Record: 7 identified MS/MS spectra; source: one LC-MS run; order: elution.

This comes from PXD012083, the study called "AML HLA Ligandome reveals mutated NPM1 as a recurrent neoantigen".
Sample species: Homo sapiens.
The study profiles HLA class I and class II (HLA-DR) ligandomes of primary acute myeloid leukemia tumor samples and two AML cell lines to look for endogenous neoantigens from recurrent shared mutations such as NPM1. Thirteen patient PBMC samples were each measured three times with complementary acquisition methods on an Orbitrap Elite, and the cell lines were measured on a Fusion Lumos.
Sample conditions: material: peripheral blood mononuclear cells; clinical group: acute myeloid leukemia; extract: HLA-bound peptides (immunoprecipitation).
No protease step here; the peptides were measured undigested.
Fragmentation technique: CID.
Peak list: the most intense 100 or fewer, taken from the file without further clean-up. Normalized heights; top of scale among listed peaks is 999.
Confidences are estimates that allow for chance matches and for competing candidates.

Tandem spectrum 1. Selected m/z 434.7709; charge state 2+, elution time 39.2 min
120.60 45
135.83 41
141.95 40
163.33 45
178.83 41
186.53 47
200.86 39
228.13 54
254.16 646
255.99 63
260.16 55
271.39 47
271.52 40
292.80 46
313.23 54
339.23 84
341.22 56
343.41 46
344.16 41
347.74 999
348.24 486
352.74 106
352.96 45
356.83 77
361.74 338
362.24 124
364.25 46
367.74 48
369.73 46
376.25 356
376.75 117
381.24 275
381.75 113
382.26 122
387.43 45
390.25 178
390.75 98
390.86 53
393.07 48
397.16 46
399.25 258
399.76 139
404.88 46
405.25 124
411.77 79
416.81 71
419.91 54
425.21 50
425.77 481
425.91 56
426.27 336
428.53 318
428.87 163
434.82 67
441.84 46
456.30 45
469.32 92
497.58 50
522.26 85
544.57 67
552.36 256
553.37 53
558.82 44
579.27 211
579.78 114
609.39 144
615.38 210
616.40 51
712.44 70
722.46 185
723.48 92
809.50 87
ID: RPKGLGLGA (prob. 0.99)
Fragment ions: 260.16 y3, 615.38 y7, 712.44 y8, 254.16 b2, 382.26 b3, 552.36 b5, 609.39 b6, 722.46 b7, 361.74 b7++, 390.25 b8++, 364.25 b3-H2O, 352.74 b7-H2O++, 381.24 b8-H2O++, 425.77 parent-H2O++, 228.13 internal GLG, 341.22 internal GLGL, 362.24 b7++ iso1, 381.75 b8-H2O++ iso1, 426.27 parent-H2O++ iso1, 553.37 b5 iso1

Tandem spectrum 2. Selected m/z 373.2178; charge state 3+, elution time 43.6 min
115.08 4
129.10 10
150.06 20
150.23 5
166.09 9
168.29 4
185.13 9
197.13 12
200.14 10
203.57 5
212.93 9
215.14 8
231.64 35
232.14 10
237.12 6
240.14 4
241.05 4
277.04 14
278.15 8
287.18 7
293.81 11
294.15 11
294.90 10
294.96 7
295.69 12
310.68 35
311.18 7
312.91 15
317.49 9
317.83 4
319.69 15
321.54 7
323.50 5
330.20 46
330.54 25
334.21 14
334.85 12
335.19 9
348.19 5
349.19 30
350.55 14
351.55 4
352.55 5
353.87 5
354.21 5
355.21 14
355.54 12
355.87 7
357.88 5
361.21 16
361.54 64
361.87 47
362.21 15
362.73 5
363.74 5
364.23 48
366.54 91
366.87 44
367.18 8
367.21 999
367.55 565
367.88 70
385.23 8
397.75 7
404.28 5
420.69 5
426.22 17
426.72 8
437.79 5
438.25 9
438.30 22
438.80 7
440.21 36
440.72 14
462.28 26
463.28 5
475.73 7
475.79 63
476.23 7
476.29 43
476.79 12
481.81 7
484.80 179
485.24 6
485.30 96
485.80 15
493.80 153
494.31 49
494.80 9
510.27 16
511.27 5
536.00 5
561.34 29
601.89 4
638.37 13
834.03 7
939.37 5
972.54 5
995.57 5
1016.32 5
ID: EIREKLAKM (prob. 0.99)
Fragment ions: 150.06 y1, 278.15 y2, 349.19 y3, 462.28 y4, 231.64 y4++, 295.69 y5++, 330.20 y8+++, 385.23 b6++, 484.80 b8++, 287.18 y5-NH3++, 510.27 b4-H2O, 638.37 b5-H2O, 319.69 b5-H2O++, 475.79 b8-H2O++, 215.14 a2, 367.21 parent-H2O+++, 185.13 internal LA, 200.14 internal AK, 232.14 y4++ iso1, 330.54 y8+++ iso1, 367.55 parent-H2O+++ iso1, 367.88 parent-H2O+++ iso2, 463.28 y4 iso1, 476.29 b8-H2O++ iso1, 476.79 b8-H2O++ iso2, 485.30 b8++ iso1, 485.80 b8++ iso2, 511.27 b4-H2O iso1

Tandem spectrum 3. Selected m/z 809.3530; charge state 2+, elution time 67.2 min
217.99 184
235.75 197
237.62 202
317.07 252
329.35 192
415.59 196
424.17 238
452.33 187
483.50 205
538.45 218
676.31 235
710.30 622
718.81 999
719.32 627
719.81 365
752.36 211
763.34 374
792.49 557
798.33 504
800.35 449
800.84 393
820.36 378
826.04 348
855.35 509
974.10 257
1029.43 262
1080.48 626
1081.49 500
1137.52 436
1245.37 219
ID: GNFGGRSSGPYGGGGQY (prob. 0.90)
Fragment ions: 798.33 y8, 855.35 y9, 1029.43 y11, 676.31 b7, 763.34 b8, 820.36 b9, 1080.48 b11, 1137.52 b12, 718.81 b16++, 710.30 b16-NH3++, 800.35 parent-H2O++, 800.84 parent-NH3++, 719.32 b16++ iso1, 1081.49 b11 iso1

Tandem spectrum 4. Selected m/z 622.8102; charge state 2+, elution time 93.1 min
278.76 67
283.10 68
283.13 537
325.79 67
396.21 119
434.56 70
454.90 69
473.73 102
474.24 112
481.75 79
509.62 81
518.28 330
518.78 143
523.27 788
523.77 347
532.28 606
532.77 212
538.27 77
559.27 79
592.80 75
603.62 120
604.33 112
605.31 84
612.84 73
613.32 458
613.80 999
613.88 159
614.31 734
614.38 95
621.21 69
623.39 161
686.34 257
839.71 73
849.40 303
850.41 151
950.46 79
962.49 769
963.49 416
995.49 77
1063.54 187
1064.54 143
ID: VSERDVYLTY (prob. 0.90)
Fragment ions: 283.13 y2, 396.21 y3, 559.27 y4, 686.34 b6, 849.40 b7, 962.49 b8, 481.75 b8++, 1063.54 b9, 532.28 b9++, 523.27 b9-H2O++, 613.80 parent-H2O++, 523.77 b9-H2O++ iso1, 532.77 b9++ iso1, 614.31 parent-H2O++ iso1, 850.41 b7 iso1, 963.49 b8 iso1, 1064.54 b9 iso1

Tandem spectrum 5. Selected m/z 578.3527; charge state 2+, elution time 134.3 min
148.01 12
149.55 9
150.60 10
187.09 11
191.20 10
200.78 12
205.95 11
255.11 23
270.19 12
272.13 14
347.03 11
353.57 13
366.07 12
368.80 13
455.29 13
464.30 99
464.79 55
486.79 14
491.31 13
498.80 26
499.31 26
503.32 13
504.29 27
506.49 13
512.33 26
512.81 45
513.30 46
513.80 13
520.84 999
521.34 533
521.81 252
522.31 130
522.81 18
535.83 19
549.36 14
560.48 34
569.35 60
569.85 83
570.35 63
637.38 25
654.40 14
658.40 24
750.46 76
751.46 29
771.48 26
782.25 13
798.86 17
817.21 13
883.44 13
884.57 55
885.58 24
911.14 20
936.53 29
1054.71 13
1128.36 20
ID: DRLLRIWAL (prob. 0.99)
Fragment ions: 658.40 y5, 771.48 y6, 884.57 y7, 520.84 y8++, 272.13 b2, 654.40 b5, 512.81 b8++, 512.33 y8-NH3++, 255.11 b2-NH3, 637.38 b5-NH3, 750.46 b6-NH3, 936.53 b7-NH3, 504.29 b8-NH3++, 569.35 parent-H2O++, 569.85 parent-NH3++, 270.19 internal RL, 521.34 y8++ iso1, 570.35 parent-NH3++ iso1, 751.46 b6-NH3 iso1, 885.58 y7 iso1

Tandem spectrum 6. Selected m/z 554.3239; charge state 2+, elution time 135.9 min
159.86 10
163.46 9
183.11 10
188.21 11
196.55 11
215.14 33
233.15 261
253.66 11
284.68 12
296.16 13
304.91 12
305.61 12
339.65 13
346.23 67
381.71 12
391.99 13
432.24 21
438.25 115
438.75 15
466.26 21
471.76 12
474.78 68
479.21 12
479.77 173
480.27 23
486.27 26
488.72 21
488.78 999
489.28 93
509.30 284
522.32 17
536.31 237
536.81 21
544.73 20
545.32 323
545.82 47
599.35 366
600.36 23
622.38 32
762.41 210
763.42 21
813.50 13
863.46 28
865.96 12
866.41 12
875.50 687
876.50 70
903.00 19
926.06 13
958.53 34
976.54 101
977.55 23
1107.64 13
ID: DRTLIYITL (prob. 0.90)
Fragment ions: 233.15 y2, 346.23 y3, 509.30 y4, 622.38 y5, 486.27 b4, 599.35 b5, 762.41 b6, 381.71 b6++, 875.50 b7, 438.25 b7++, 976.54 b8, 488.78 b8++, 215.14 y2-H2O, 958.53 b8-H2O, 479.77 b8-H2O++, 545.32 parent-H2O++, 1107.64 parent, 438.75 b7++ iso1, 480.27 b8-H2O++ iso1, 489.28 b8++ iso1, 545.82 parent-H2O++ iso1, 600.36 b5 iso1, 763.42 b6 iso1, 876.50 b7 iso1, 977.55 b8 iso1

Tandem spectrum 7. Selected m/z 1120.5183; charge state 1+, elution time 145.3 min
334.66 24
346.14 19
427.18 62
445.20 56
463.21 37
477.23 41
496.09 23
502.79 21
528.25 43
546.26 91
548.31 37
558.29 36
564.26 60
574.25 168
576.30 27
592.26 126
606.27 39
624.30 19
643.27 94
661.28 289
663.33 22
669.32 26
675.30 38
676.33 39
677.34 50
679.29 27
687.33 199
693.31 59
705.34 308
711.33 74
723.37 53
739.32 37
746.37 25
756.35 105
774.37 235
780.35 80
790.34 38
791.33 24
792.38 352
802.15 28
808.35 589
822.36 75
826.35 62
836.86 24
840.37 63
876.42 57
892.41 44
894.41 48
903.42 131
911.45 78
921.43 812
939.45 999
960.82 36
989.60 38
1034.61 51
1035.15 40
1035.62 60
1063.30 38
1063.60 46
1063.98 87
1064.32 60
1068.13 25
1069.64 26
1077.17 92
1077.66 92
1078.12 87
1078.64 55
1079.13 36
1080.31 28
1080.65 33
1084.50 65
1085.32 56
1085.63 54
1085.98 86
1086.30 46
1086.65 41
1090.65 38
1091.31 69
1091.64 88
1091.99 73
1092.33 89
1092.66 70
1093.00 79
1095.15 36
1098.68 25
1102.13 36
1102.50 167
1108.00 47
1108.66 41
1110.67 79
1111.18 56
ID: EVTDFLSFY (prob. 0.99)
Fragment ions: 676.33 y5, 892.41 y7, 592.26 b5, 705.34 b6, 792.38 b7, 939.45 b8, 427.18 b4-H2O, 574.25 b5-H2O, 687.33 b6-H2O, 774.37 b7-H2O, 921.43 b8-H2O, 564.26 a5, 911.45 a8, 1102.50 parent-H2O, 463.21 internal VTDF, 477.23 internal TDFL